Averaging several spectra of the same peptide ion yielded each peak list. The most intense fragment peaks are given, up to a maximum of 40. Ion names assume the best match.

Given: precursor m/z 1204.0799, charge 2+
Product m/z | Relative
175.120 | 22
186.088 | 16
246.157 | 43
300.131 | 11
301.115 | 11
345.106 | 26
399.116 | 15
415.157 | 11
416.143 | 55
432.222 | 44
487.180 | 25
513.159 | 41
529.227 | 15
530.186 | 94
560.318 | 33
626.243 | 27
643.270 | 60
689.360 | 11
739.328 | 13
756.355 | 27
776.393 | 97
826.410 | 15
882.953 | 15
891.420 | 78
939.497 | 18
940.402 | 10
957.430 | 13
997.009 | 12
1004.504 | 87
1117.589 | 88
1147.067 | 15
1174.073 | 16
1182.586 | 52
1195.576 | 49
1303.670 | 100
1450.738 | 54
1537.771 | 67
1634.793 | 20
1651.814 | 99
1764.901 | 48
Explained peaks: 175.12 -> y1; 186.09 -> b2; 246.16 -> y2; 300.13 -> b3; 301.12 -> int(AND); 345.11 -> int(NDD); 415.16 -> b4; 416.14 -> int(ANDD); 432.22 -> y4; 513.16 -> b5-NH3; 530.19 -> b5; 560.32 -> y5; 626.24 -> b6-NH3; 643.27 -> b6; 689.36 -> y6; 739.33 -> b7-NH3; 756.36 -> b7; 776.39 -> y7; 826.41 -> y14²⁺; 882.95 -> y15²⁺; 891.42 -> y8; 939.50 -> y16²⁺; 940.40 -> b9-NH3; 957.43 -> b9; 997.01 -> y17²⁺; 1004.50 -> y9; 1117.59 -> y10; 1147.07 -> y20²⁺; 1195.58 -> precursor-NH3²⁺; 1303.67 -> y11; 1450.74 -> y12; 1537.77 -> y13; 1634.79 -> y14-NH3; 1651.81 -> y14; 1764.90 -> y15
Shortlist: {"[Carbamyl]-AANDDLLNSFWLLDSEKGEAR": "99%"}
Modified residues: carbamylation on the N-terminus
Chemical formula: C104H159N29O37
Protein match: Autonomous glycyl radical cofactor (grcA, P68066)
Order not fixed by the main ion series: G18-E19

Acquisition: Organism(s): Escherichia coli. Fragmentation technique: HCD.